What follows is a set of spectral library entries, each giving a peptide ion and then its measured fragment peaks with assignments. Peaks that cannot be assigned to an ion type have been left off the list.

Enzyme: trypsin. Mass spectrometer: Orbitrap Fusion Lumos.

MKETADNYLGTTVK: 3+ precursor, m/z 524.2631
136.075(100%) Imm-Y
147.112(35%) y1
246.181(13%) y2
347.228(10%) y3
448.278(7%) y4
487.288(9%) y5-H2O
505.297(99%) y5
618.382(56%) y6
676.299(9%) b6
720.363(13%) y13++
773.318(10%) b7-NH3
781.448(11%) y7
790.340(24%) b7
936.377(7%) b8-NH3
953.405(15%) b8
Estimated confidence: 0.99

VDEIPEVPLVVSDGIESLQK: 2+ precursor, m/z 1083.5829
173.128(6%) int. SL-CO
183.147(9%) int. IP-CO
187.107(18%) a2
197.128(11%) int. VP
199.107(17%) int. PE-CO
201.123(8%) int. SL
211.144(17%) int. IP
215.102(68%) b2
215.138(7%) int. EI-CO
217.081(4%) int. ES
227.102(89%) int. PE
229.118(6%) int. EV
243.133(4%) int. EI
245.076(22%) int. DE
258.145(8%) y2-NH3
275.171(7%) y2
310.212(28%) int. VPL
312.154(10%) int. IES-H2O
316.149(8%) a3
326.132(3%) b3-H2O
326.171(68%) int. PEV
330.167(6%) int. IES
344.145(95%) b3
358.162(14%) int. DEI
388.256(5%) y3
409.282(16%) int. VPLV
429.234(12%) a4
457.230(10%) b4
475.287(15%) y4
496.313(4%) int. PLVVS
536.303(7%) int. PEVPL
604.329(14%) y5
683.331(7%) b6
774.435(37%) y7
889.457(10%) y8
976.490(34%) y9
1075.559(33%) y10
1174.623(12%) y11
1366.772(6%) y13-H2O
1367.743(9%) y13-NH3
1384.764(100%) y13
1483.814(9%) y14
1709.920(28%) y16
Estimated confidence: 0.99

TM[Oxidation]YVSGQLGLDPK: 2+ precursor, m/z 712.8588
129.102(71%) y1-H2O
130.086(11%) y1-NH3
136.075(41%) Imm-Y
147.112(27%) y1
185.092(20%) b2-CH4SO
226.154(12%) y2-H2O
244.165(100%) y2
249.090(84%) b2
273.119(14%) int. SGQ
286.141(5%) int. GLD
341.182(6%) y3-H2O
348.156(9%) b3-CH4SO
359.193(9%) y3
386.202(11%) int. SGQL
394.143(6%) b3-H2O
399.223(7%) int. LGLD
412.154(34%) b3
472.276(7%) y4
529.299(11%) y5
827.455(11%) y8
914.492(39%) y9
1013.559(19%) y10
1176.624(21%) y11
Estimated confidence: 0.99

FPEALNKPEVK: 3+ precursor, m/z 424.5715
120.080(100%) Imm-F
129.102(34%) y1-H2O
130.086(12%) y1-NH3
147.112(19%) y1
157.133(4%) int. AL-CO
173.092(3%) int. EA-CO
183.076(2%) int. EA-H2O
185.128(3%) int. AL
199.107(20%) int. PE-CO
201.086(4%) int. EA
209.092(2%) int. PE-H2O
217.133(4%) a2
227.102(31%) int. PE
228.133(2%) int. LN
228.172(3%) y2-H2O
236.642(5%) y4++
243.144(5%) int. NK
245.128(3%) b2
246.181(22%) y2
298.139(21%) int. PEA
299.173(1%) int. ALN
326.171(10%) int. PEV
355.199(1%) int. KPE
357.215(4%) y3-H2O
357.711(1%) y6++
375.225(2%) y3
375.548(6%) y10+++
411.223(5%) int. PEAL
414.253(3%) y7++
440.232(2%) b8-H2O++
445.206(2%) b4
449.770(4%) y8++
454.265(4%) y4-H2O
469.238(2%) int. NKPE
472.275(35%) y4
505.286(5%) y9-H2O++
514.290(4%) y9++
525.266(3%) int. PEALN
562.818(7%) y10++
600.368(7%) y5
653.359(4%) int. PEALNK
697.382(2%) y6-NH3
714.411(11%) y6
827.493(6%) y7
898.530(11%) y8
1027.575(6%) y9
Estimated confidence: 0.99